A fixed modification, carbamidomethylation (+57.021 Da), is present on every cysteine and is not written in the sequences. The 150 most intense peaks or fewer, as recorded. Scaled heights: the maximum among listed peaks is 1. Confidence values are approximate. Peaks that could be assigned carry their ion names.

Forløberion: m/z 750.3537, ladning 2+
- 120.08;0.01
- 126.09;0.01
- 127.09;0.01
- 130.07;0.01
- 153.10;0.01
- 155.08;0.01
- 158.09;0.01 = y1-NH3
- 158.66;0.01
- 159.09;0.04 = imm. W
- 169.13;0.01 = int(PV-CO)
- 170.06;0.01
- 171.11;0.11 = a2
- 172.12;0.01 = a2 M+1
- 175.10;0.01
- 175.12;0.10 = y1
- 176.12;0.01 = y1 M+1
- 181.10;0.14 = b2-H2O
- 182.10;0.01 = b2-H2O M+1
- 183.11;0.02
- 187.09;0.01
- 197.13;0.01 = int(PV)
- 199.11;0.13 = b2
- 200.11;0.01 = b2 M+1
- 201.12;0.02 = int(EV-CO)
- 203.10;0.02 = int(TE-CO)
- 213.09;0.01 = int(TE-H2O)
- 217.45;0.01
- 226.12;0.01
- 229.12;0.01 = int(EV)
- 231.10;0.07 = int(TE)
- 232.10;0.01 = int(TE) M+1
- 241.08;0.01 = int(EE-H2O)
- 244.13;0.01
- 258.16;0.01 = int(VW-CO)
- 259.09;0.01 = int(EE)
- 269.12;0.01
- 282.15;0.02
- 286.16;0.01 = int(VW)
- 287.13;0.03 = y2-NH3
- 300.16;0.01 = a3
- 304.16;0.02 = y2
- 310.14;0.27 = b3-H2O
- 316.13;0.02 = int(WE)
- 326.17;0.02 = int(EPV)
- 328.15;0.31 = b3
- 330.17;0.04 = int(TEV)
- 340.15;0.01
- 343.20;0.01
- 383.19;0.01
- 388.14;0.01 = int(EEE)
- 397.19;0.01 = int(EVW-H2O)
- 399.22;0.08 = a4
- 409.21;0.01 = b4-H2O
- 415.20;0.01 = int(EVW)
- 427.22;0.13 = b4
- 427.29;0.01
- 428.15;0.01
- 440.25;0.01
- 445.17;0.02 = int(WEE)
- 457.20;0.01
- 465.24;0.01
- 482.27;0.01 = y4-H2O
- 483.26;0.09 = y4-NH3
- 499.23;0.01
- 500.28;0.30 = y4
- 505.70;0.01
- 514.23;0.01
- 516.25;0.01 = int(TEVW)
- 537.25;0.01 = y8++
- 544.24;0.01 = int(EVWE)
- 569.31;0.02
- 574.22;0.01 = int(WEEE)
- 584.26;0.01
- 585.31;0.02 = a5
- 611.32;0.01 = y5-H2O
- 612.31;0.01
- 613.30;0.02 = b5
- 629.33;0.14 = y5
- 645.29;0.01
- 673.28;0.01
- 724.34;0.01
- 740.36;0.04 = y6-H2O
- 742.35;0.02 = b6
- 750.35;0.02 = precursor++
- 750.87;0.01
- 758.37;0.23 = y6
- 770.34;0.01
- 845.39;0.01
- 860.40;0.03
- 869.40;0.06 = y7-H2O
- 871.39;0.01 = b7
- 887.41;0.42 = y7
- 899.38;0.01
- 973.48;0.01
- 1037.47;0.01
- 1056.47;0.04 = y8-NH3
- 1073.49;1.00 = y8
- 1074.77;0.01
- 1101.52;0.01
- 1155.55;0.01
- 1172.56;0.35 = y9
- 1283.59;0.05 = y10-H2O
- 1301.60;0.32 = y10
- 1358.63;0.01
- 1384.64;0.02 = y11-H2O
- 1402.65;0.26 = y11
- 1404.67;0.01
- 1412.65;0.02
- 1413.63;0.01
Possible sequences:
- PTEVWEEEPVER (99%)
Modifications: none; Formula: C66H98N16O24; Matched intensity: 94%; Bonds covered: 10 of 11; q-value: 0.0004; Precursor neutral mass: 1498.693 Da; Specificity: one end was not made by the enzyme

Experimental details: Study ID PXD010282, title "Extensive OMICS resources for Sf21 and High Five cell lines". Species in the dataset: Spodoptera frugiperda and Trichoplusia ni. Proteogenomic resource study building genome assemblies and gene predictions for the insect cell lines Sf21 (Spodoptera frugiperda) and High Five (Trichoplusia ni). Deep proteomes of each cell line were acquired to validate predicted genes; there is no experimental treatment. Protein cleavage by trypsin. Peaks come from MaxQuant's processed lists, in which most multiply charged fragments are given as 1+.